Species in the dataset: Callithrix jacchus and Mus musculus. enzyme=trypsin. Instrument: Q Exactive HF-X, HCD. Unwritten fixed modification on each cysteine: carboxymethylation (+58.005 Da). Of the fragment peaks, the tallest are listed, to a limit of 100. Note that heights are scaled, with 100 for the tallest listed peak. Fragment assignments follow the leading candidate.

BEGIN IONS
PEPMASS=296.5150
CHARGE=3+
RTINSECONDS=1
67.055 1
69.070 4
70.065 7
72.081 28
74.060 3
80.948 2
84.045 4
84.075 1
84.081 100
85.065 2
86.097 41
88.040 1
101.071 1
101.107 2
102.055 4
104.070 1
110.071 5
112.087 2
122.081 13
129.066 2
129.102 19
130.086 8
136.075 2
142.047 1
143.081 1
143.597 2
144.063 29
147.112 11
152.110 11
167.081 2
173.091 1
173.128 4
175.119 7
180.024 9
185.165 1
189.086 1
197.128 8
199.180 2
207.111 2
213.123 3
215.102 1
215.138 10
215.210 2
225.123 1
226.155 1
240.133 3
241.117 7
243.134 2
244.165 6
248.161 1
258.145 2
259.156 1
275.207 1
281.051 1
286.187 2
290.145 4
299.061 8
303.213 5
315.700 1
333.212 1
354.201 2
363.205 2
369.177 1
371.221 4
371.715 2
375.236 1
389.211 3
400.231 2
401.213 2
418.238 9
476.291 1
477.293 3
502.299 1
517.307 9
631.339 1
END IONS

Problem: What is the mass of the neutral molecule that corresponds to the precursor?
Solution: A neutral mass of 886.523 Da follows from (m/z − 1.00728) × 3.

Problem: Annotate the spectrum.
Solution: {"immonium V": 72.08, "y1 2+": 74.06, "immonium E-H2O": 84.05, "immonium K-NH3": 84.08, "immonium L/I": 86.10, "immonium D": 88.04, "a1": 101.11, "immonium E": 102.06, "immonium R-NH3": 112.09, "y1-H2O": 129.10, "y1-NH3": 130.09, "y2-NH3 2+": 143.60, "y1": 147.11, "y2 2+": 152.11, "b2-H2O": 240.13, "b2-NH3": 241.12, "b2": 258.15, "y4 2+": 259.16, "y2-NH3": 286.19, "y2": 303.21, "y5 2+": 315.70, "b3-NH3": 354.20, "y3-H2O": 400.23, "y3-NH3": 401.21, "y3": 418.24, "y4": 517.31}

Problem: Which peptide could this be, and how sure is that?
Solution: KEIVDRK
Conf.: confident, 99%

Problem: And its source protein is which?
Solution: Myelin-associated oligodendrocyte basic protein (MOBP, F6T0D9, Callithrix jacchus), residues 37 to 43.

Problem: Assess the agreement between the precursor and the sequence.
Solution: Referenced to the computed m/z of 296.5151, the error is -0.5 ppm.

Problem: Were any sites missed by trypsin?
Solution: Missed sites: 2, after K1 and R6.